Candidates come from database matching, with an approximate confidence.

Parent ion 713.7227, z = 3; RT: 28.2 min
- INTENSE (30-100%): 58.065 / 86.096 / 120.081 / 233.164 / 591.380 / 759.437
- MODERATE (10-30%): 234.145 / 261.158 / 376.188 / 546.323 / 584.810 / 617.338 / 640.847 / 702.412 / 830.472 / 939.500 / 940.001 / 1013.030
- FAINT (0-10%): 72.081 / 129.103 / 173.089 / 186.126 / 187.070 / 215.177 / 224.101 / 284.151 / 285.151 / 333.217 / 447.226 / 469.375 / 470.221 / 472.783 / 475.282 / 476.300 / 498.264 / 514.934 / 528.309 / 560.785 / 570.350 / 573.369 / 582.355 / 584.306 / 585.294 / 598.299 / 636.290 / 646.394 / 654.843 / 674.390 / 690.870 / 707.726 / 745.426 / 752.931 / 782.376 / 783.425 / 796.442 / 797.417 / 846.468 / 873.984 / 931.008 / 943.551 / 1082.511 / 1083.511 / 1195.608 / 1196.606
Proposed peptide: LFDATSFGKDLLAGGVAAAVSK picked at isotope +1 (90%)
Elemental formula: C97H156N24O30
Theoretical neutral mass: 2137.1419 Da
Intensity explained: 65%
Cleavages seen: 14 of 21
Neutral mass: 2138.146 Da (M+1 peak)
Fragment ions: 86.096: imm. L/I, 759.437: y9, 233.164: a2, 120.081: imm. F, 830.472: y10, 261.158: b2, 940.001: y20^2+ isotope, 546.323: y6, 702.412: y8, 234.145: y2, 1013.030: y21^2+, 376.188: b3, 939.500: y20^2+, 846.468: y18^2+, 72.081: imm. V, 1196.606: b11 isotope, 333.217: y3, 1195.608: b11, 1083.511: b10 isotope, 654.843: b12^2+, 598.299: b11^2+, 475.282: y5, 707.726: precursor-NH3^3+, 129.103: y1-H2O, 943.551: y11, 528.309: y6-H2O, 447.226: b4, 782.376: b7, 187.070: internal DA, 1082.511: b10

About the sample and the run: Proteolytic enzyme: trypsin. Frag. method: CID.